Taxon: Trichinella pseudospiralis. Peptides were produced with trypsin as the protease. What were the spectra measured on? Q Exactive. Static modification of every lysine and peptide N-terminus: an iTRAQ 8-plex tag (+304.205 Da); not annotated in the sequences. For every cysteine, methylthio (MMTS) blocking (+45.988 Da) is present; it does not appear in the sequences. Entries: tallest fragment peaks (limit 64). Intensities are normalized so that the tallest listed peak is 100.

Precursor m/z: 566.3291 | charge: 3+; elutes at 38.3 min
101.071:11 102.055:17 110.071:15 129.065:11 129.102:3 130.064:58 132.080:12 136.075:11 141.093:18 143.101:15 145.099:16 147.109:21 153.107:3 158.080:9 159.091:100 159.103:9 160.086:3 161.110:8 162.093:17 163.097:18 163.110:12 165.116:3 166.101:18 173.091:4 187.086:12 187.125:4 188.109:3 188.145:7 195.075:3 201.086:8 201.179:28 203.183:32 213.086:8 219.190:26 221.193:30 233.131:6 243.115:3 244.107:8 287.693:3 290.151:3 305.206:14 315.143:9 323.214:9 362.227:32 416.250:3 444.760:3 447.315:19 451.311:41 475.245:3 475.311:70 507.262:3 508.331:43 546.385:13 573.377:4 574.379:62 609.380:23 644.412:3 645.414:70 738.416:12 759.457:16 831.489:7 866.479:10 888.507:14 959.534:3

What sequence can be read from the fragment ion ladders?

With a charge of 3+, the precursor at m/z 566.3291 amounts to 1695.965 Da as a neutral molecule.

In the y series, reading runs from the C-terminus and begins at water plus a proton (19.018):
y1 451.311: +432.293 = K(+304.21)
y2 508.331: +57.020 = G
y3 609.380: +101.049 = T
y4 738.416: +129.036 = E
y 866.479: +128.063 = perhaps Q, or A + G (order unknown)
From the last y ion up to MH+: 830.49 = an open gap

b series read N-terminus first; origin at a proton (1.007):
b1 362.227: +361.220 = G with the terminal +304.21
b2 475.311: +113.084 = L/I
b3 574.379: +99.068 = V
b4 645.414: +71.035 = A
b5 831.489: +186.075 = W
b6 888.507: +57.018 = G
b7 959.534: +71.027 = A

Spectrum assigned to GLVAWGAETGK (calc. 1695.977 Da). The ladders do not distinguish L from I.

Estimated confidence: 0.99
Peaks accounted for:
- internal GA-CO, 101.071
- Imm-E, 102.055
- internal GA, 129.065
- Imm-W, 159.091
- internal AE-CO, 173.091
- internal AE, 201.086
- internal WG, 244.107
- tag ion, 305.206
- b1, 362.227
- a2, 447.315
- y1, 451.311
- b2, 475.311
- y2, 508.331
- a3, 546.385
- b3, 574.379
- y3, 609.380
- b4, 645.414
- y4, 738.416
- b5, 831.489
- y6, 866.479
- b6, 888.507
- b7, 959.534